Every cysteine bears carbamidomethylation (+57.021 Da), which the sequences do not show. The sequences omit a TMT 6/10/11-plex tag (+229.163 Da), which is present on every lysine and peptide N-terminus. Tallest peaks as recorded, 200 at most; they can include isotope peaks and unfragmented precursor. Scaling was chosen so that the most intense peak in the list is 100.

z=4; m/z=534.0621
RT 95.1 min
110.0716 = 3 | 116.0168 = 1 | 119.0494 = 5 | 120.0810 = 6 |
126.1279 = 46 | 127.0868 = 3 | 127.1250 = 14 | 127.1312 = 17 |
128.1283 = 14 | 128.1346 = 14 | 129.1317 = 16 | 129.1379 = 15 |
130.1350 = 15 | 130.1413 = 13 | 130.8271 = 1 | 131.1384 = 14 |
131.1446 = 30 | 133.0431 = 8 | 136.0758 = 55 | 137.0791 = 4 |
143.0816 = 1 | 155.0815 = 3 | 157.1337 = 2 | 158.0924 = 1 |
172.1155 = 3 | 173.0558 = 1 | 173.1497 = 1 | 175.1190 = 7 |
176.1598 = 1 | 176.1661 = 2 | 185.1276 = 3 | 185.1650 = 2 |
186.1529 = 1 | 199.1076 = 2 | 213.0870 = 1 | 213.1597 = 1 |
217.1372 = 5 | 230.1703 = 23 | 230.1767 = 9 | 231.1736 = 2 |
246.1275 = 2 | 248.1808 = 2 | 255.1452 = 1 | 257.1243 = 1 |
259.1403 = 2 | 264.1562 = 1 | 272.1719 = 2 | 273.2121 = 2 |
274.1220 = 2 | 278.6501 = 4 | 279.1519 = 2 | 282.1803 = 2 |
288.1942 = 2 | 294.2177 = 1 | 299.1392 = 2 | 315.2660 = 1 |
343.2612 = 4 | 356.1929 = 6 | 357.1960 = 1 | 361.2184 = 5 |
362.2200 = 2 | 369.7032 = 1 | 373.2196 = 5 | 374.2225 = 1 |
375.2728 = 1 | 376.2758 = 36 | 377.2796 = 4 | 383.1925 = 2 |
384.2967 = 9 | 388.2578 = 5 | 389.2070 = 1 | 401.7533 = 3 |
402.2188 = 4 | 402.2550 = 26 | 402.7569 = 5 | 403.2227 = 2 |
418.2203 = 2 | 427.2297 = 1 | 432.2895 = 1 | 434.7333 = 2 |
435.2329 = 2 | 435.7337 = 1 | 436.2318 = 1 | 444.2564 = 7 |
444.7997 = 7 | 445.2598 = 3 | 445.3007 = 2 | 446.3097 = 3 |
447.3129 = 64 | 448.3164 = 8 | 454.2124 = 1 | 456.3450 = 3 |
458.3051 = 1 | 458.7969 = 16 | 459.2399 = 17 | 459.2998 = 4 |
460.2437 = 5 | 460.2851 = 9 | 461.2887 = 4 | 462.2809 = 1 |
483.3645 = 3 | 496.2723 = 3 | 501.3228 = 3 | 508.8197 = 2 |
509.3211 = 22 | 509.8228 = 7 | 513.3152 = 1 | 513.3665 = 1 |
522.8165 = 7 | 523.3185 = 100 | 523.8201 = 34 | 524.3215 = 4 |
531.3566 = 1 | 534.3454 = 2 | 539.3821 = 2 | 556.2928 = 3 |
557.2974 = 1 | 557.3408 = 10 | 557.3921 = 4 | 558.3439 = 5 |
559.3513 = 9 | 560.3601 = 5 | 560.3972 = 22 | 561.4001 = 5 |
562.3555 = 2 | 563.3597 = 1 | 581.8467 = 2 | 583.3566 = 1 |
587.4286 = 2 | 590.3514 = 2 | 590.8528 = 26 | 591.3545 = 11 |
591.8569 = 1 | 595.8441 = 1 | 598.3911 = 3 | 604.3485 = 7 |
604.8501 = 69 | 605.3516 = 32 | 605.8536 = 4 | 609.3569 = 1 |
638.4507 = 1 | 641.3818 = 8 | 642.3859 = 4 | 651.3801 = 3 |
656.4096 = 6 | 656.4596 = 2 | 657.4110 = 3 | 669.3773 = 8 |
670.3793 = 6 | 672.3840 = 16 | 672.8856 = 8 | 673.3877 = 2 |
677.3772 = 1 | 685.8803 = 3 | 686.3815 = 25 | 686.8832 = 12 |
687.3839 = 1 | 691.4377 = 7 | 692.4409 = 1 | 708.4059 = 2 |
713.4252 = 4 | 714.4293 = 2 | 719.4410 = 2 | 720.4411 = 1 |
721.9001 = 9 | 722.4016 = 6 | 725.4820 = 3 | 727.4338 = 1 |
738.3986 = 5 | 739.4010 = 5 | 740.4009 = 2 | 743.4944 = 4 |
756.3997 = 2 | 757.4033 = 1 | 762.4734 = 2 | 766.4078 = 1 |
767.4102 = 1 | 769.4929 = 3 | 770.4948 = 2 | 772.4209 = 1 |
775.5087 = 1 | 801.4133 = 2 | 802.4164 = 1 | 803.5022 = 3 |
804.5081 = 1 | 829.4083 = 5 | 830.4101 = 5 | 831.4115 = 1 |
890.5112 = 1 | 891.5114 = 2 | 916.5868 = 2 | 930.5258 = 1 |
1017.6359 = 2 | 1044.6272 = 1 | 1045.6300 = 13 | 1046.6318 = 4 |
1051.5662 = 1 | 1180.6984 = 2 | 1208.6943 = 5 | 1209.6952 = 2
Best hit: KSEIEYYAMLAK (0.99)
Modifications: only the fixed ones
Formula: C90[13C]12H164N17[15N]3O26S
Monoisotopic mass: 2132.2160 Da
Error: +1.5 ppm
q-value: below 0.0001
Protein's organism: Homo sapiens
Precursor neutral mass: 2132.219 Da
Identified fragments: [(523.3185, "b5 2+"), (604.8501, "b6 2+"), (447.3129, "y2"), (136.0758, "immonium Y"), (126.1279, "tag reporter"), (376.2758, "y1"), (523.8201, "b5 2+ iso1"), (605.3516, "b6 2+ iso1"), (131.1446, "tag reporter"), (402.2550, "b3 2+"), (686.3815, "b7 2+"), (230.1703, "intact tag"), (560.3972, "y3"), (127.1312, "tag reporter"), (458.7969, "b4 2+"), (129.1317, "tag reporter"), (129.1379, "tag reporter"), (130.1350, "tag reporter"), (128.1283, "tag reporter"), (128.1346, "tag reporter"), (127.1250, "tag reporter"), (131.1384, "tag reporter"), (1045.6300, "b5"), (130.1413, "tag reporter"), (686.8832, "b7 2+ iso1"), (721.9001, "b8 2+"), (448.3164, "y2 iso1"), (691.4377, "y4"), (722.4016, "b8 2+ iso1"), (402.7569, "b3 2+ iso1"), (1208.6943, "b6"), (561.4001, "y3 iso1"), (524.3215, "b5 2+ iso2"), (605.8536, "b6 2+ iso2"), (459.2998, "b4 2+ iso1"), (377.2796, "y1 iso1"), (1046.6318, "b5 iso1"), (137.0791, "immonium Y iso1"), (803.5022, "b3"), (185.1276, "internal LA"), (762.4734, "y5"), (916.5868, "b4"), (157.1337, "internal LA-CO"), (1180.6984, "a6"), (1209.6952, "b6 iso1"), (231.1736, "intact tag iso1"), (1017.6359, "a5"), (587.4286, "b1"), (294.2177, "b1 2+"), (692.4409, "y4 iso1"), (804.5081, "b3 iso1"), (687.3839, "b7 2+ iso2"), (595.8441, "b6-H2O 2+"), (677.3772, "b7-H2O 2+"), (775.5087, "a3")]

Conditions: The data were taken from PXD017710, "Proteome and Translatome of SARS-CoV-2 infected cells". Source organism: Homo sapiens. Conditions of this sample: run type: fraction series; material: cells; fraction: 6. Enzyme used for proteolysis: trypsin. Instrument and fragmentation method: Q Exactive HF, HCD.